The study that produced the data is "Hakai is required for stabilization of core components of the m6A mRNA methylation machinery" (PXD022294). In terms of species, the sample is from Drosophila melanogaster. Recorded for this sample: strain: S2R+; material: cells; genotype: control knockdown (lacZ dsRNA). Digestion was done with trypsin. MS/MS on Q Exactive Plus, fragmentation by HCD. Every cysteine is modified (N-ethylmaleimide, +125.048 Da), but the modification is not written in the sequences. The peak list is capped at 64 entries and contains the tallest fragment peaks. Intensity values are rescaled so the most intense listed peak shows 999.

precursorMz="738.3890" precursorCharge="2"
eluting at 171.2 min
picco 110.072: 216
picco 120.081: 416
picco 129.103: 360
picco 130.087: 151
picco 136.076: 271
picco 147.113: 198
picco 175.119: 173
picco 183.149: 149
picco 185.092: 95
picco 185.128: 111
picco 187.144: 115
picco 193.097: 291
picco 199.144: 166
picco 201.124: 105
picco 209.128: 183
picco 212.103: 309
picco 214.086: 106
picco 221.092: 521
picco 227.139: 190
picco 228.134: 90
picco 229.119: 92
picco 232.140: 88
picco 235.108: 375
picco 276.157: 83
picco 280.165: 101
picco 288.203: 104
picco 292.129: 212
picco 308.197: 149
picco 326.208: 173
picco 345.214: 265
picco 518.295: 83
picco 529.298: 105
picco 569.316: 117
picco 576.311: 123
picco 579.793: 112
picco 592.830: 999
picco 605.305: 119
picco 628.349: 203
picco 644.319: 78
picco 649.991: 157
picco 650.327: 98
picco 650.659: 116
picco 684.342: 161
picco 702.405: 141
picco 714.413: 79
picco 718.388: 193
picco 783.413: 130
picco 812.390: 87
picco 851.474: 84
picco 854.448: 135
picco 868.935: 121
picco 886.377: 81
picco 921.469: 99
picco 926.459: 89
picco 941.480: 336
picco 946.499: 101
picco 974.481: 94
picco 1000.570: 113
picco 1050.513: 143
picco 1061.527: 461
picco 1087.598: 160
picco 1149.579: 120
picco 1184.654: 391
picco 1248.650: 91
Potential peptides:
1. GYAPSANIEALLEK | very strong, 99%
Mods: none | Chemical formula: C66H106N16O22 | Monoisotopic mass: 1474.7668 Da | Explained intensity: 35% | Bond coverage: 7 of 13 | Organism: Drosophila melanogaster | Neutral mass: 1474.763 Da
Fragment ions: 147.113 y1, 276.157 y2, 702.405 y6, 1000.570 y9, 1087.598 y10, 1184.654 y11, 592.830 y11^2, 628.349 y12^2, 221.092 b2, 292.129 b3, 129.103 y1-H2O, 130.087 y1-NH3, 193.097 a2, 136.076 imm Y